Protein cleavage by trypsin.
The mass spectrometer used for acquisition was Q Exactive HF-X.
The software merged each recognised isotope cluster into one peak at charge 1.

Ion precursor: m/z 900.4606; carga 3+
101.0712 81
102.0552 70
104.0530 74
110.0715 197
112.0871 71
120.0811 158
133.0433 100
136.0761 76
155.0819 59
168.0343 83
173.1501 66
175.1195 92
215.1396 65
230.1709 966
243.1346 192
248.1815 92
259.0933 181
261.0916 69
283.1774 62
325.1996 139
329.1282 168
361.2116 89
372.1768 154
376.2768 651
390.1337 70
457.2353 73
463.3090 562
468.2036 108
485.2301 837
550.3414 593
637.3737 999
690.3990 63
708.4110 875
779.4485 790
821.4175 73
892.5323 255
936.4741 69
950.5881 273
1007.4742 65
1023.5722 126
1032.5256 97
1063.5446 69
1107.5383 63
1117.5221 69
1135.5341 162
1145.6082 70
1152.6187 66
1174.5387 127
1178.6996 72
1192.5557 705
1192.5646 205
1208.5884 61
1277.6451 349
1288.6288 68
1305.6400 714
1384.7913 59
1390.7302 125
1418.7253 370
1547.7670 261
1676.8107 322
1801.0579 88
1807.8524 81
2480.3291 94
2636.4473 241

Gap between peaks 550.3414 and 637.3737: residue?
A difference of 87.0323 is observed; it matches serine (S), residue mass 87.0320.

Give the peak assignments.
376.28 -> y1, 463.31 -> y2, 550.34 -> y3, 637.37 -> y4, 708.41 -> y5, 779.45 -> y6, 892.53 -> y7, 1023.57 -> y8, 1152.62 -> y9, 329.13 -> b3, 485.23 -> b4, 1007.47 -> b10, 1135.53 -> b11, 1192.56 -> b12, 1305.64 -> b13, 1418.73 -> b14, 1547.77 -> b15, 1676.81 -> b16, 1807.85 -> b17, 690.40 -> y5-H2O, 468.20 -> b4-NH3, 1117.52 -> b11-H2O, 1174.54 -> b12-H2O, 133.04 -> a1, 457.24 -> a4, 1107.54 -> a11, 1277.65 -> a13, 1390.73 -> a14, 215.14 -> int(LE-CO), 243.13 -> int(LE), 259.09 -> int(EE), 261.09 -> int(EM), 325.20 -> int(PAR), 372.18 -> int(LEE), 390.13 -> int(EEM), 101.07 -> Q immonium, 102.06 -> E immonium, 104.05 -> M immonium, 112.09 -> R-NH3 immonium, 230.17 -> tag ion

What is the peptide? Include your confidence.
C(cam)PARPPPSGSQGLLEEMLAASSSK(tmt)
Match confidence: 99%
Other candidates: none close

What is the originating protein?
182 kDa tankyrase-1-binding protein (TNKS1BP1, Q9C0C2), residues 1443 to 1466.

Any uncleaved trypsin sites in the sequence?
No site was missed.